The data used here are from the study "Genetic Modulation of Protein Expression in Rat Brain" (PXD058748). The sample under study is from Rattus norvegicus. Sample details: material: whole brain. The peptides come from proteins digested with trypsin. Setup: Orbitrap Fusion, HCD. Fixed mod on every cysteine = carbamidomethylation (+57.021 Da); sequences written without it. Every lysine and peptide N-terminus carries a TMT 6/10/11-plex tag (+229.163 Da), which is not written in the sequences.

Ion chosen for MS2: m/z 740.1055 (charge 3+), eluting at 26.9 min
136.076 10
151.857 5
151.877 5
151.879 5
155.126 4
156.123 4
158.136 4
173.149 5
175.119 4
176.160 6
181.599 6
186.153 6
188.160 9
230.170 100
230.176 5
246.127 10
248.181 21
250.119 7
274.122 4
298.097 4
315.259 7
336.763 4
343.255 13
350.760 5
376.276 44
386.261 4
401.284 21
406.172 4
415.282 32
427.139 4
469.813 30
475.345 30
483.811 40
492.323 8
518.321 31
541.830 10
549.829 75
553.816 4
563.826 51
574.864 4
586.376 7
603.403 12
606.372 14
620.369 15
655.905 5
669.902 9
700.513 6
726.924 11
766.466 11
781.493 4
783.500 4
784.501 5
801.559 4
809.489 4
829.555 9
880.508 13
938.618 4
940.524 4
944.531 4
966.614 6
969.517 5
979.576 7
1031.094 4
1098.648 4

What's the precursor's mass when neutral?
Neutral mass: 2217.295 Da; formula: (m/z − 1.00728) × 3.

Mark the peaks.
y(1) +K 376.276
y(2) +V 475.345
y(3) +Q 603.403
y(4) +Y 766.466
y(5) +N 880.508
y(6) +V 979.576
b(1) +L 343.255
b(2) +K 700.513
b(2) 2+ 350.760
b(3) +E 829.555
b(3) 2+ 415.282
b(4) +H 966.614
b(4) 2+ 483.811
b(5) 2+ +C 563.826
b(6) 2+ +I 620.369
b(7) 2+ +V 669.902
b(8) 2+ +N 726.924
y(3)-NH3 586.376
a(1) 315.259
a(3) 801.559
a(4) 938.618
internal CI-CO 246.127
internal CI 274.122
internal HC 298.097
internal NYQ 406.172
internal EHC 427.139
imm(Y) 136.076
cleaved tag 230.170

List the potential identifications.
  LKEHCIVNYQVK (confidence 99%)